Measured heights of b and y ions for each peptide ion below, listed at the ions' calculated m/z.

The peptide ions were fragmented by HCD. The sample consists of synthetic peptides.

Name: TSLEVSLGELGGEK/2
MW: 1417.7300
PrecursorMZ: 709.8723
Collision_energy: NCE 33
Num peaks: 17
147.113 40 y1
189.087 220 b2
276.155 30 y2
302.171 130 b3
333.177 90 y3
390.198 320 y4
431.214 320 b4
503.282 280 y5
530.282 50 b5
617.314 10 b6
632.325 90 y6
689.346 629 y7
802.430 280 y8
889.463 999 y9
988.531 539 y10
1117.573 300 y11
1230.658 80 y12

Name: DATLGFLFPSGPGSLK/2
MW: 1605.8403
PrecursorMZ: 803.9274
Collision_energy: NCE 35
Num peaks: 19
147.113 50 y1
187.071 140 b2
260.197 40 y2
288.119 380 b3
347.229 20 y3
371.708 20 y8++
445.243 20 y9++
458.225 100 b5
501.303 180 y5
558.325 210 y6
605.293 80 b6
645.357 100 y7
718.377 40 b7
742.409 999 y8
889.478 460 y9
1002.562 210 y10
1149.630 90 y11
1206.652 220 y12
1319.736 20 y13

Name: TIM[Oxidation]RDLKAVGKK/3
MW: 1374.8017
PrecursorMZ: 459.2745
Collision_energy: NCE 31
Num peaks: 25
147.113 370 y1
215.139 140 b2
251.671 30 y5++
275.208 50 y2
315.719 170 y6++
317.155 40 b5++
332.229 170 y3
372.261 999 y7++
373.697 10 b6++
431.298 210 y4
437.744 60 b7++
473.263 150 b8++
502.335 779 y5
507.825 30 y9++
522.797 50 b9++
551.308 30 b10++
581.342 330 y10++
615.355 250 b11++
630.430 110 y6
633.302 709 b5
637.884 60 y11++
746.387 120 b6
874.482 30 b7
945.519 20 b8
1044.587 20 b9

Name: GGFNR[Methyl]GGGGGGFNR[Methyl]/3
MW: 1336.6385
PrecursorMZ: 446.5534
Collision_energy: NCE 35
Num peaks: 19
115.050 280 b2
189.135 430 y1
225.627 50 y3++
262.119 60 b3
303.178 490 y2
450.246 280 y3
481.749 190 y10++
507.267 320 y4
538.771 999 y11++
564.289 280 y5
603.300 80 b6
612.305 380 y12++
621.310 190 y6
660.321 60 b7
678.332 170 y7
717.343 40 b8
735.353 130 y8
774.364 170 b9
792.375 360 y9

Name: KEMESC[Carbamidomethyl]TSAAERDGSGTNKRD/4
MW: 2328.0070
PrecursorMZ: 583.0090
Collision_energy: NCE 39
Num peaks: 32
258.145 50 b2
266.646 20 y4++
290.146 40 y2
303.134 30 b5++
317.169 20 y5++
345.680 20 y6++
389.185 90 b3
417.707 30 y8++
418.241 60 y3
435.876 20 y12+++
459.555 30 y13+++
488.566 30 y14+++
518.228 120 b4
532.284 100 y4
553.271 110 y10++
605.260 170 b5
617.792 130 y11++
633.331 30 y5
653.311 589 y12++
688.829 719 y13++
690.353 60 y6
732.345 999 y14++
765.291 80 b6
777.385 20 y7
782.869 470 y15++
834.406 120 y8
862.884 110 y16++
866.338 30 b7
906.400 190 y17++
949.433 50 y9
953.370 20 b8
970.922 90 y18++

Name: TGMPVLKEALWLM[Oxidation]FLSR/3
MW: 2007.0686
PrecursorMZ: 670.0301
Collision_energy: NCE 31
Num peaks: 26
159.076 160 b2
175.119 130 y1
262.151 180 y2
290.117 100 b3
375.235 110 y3
387.170 30 b4
391.715 70 y6++
484.755 80 y7++
486.238 60 b5
522.303 410 y4
599.322 90 b6
669.339 999 y5
705.384 80 y11++
761.926 140 y12++
782.423 490 y6
859.987 509 y14++
917.486 30 b16++
925.507 50 y15++
927.497 150 b9
968.502 310 y7
1040.581 160 b10
1081.586 70 y8
1152.623 110 y9
1226.660 70 b11
1281.666 130 y10
1409.761 60 y11

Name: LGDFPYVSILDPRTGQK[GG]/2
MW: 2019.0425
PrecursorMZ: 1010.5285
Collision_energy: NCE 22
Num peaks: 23
261.156 20 y1
286.140 50 b3
433.208 30 b4
530.261 20 b5
693.324 50 b6
792.393 230 b7
794.428 430 y13++
800.437 999 y6
867.962 160 y14++
879.425 60 b8
880.454 20 b16++
915.464 210 y7
925.476 30 y15++
953.987 20 y16++
992.509 140 b9
1028.548 200 y8
1105.593 100 b10
1141.632 70 y9
1220.620 490 b11
1228.664 360 y10
1327.733 80 y11
1490.796 20 y12
1587.849 90 y13

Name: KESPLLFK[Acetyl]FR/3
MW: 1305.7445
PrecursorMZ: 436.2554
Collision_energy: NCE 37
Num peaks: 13
175.119 230 y1
246.650 20 y3++
258.145 110 b2
320.184 40 y4++
322.187 330 y2
345.177 230 b3
442.230 150 b4
492.293 559 y3
493.289 120 b8++
555.314 270 b5
639.361 999 y4
668.398 60 b6
752.445 340 y5

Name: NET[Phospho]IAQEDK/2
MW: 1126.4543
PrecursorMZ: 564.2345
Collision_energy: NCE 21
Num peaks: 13
147.113 90 y1
244.093 470 b2
262.140 150 y2
391.182 100 y3
425.107 190 b3
507.213 340 y8++
519.241 180 y4
538.191 180 b4
590.278 999 y5
609.228 100 b5
703.362 210 y6
866.329 70 b7
884.376 460 y7

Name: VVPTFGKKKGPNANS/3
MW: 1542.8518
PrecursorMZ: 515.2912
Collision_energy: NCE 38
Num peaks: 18
106.050 150 y1
199.144 629 b2
220.093 80 y2
291.130 10 y3
472.270 20 y9++
500.780 70 y10++
502.226 70 y5
559.247 130 y6
574.315 340 y11++
624.838 330 y12++
673.365 999 y13++
687.342 170 y7
722.899 30 y14++
815.437 160 y8
943.532 40 y9
1000.553 150 y10
1147.622 130 y11
1248.670 50 y12

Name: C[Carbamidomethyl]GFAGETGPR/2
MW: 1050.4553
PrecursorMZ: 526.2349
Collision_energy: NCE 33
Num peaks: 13
175.119 40 y1
218.059 579 b2
272.172 40 y2
329.193 90 y3
365.128 749 b3
417.709 20 y8++
430.241 260 y4
436.165 50 b4
559.283 100 y5
616.305 869 y6
687.342 999 y7
834.410 450 y8
891.432 260 y9

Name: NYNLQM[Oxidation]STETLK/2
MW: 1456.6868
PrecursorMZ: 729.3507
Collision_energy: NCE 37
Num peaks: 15
147.113 290 y1
260.197 200 y2
278.114 999 b2
361.245 320 y3
392.156 490 b3
477.234 20 y8++
490.287 150 y4
505.241 90 b4
591.335 180 y5
633.299 10 b5
678.367 340 y6
825.402 250 y7
953.461 140 y8
1066.545 90 y9
1180.588 100 y10

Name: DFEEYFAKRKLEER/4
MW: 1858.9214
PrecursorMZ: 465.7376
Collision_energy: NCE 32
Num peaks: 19
175.119 163 y1
263.103 163 b2
304.162 265 y2
343.877 41 y8+++
392.900 245 y9+++
415.746 143 y6++
433.204 82 y3
447.254 469 y10+++
479.793 306 y7++
490.268 245 y11+++
515.312 979 y8++
533.283 326 y12+++
546.288 61 y4
582.305 61 y13+++
588.846 999 y9++
670.378 836 y10++
674.383 61 y5
734.899 224 y11++
799.420 61 y12++